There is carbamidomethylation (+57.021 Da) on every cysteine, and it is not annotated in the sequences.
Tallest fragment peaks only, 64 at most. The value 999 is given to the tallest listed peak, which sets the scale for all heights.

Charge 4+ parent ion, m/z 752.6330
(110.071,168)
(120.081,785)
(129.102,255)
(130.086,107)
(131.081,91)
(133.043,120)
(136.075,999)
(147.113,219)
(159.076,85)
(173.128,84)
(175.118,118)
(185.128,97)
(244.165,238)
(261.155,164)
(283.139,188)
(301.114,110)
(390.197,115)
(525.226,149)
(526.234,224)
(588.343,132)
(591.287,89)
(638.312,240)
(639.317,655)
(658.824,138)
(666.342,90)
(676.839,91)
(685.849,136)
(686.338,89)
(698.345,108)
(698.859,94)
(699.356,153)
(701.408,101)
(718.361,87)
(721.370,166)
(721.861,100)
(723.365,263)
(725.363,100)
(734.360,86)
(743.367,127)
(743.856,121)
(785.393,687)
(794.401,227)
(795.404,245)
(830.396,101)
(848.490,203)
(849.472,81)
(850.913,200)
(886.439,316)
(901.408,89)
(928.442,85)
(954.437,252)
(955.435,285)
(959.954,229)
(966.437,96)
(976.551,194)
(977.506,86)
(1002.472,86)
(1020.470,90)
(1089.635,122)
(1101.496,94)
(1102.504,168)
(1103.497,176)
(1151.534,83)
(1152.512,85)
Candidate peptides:
* LRPDRVAM[Oxidation]QDATAQMAM[Oxidation]LQFISSGLPK	probable
Formula: C128H215N37O40S3
Calculated mass: 3006.5089 Da
Precursor error: -2.0 ppm
Explained intensity: 37%
Order not shown by the fragments: L1-T12, S22-L25
Identified fragments:
* 120.081 = immonium F
* 129.102 = y1-18
* 130.086 = y1-17
* 147.113 = y1
* 175.118 = b3-18^2+
* 244.165 = y2
* 588.343 = y6
* 591.287 = b16^3+
* 676.839 = b12-18^2+
* 685.849 = b12^2+
* 701.408 = y7
* 721.370 = b13^2+
* 785.393 = b14^2+
* 848.490 = y8
* 850.913 = b15^2+
* 886.439 = b16^2+
* 959.954 = b17^2+
* 976.551 = y9
* 1089.635 = y10

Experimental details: The study's record names Homo sapiens and Mus musculus. Recorded for this sample: strain: C57BL/6; material: cerebellum; genotype: Sacs knockout; extract: whole tissue lysate (8 M urea); method: Orbitrap Exploris 480. enzyme=trypsin. Acquired with HCD fragmentation.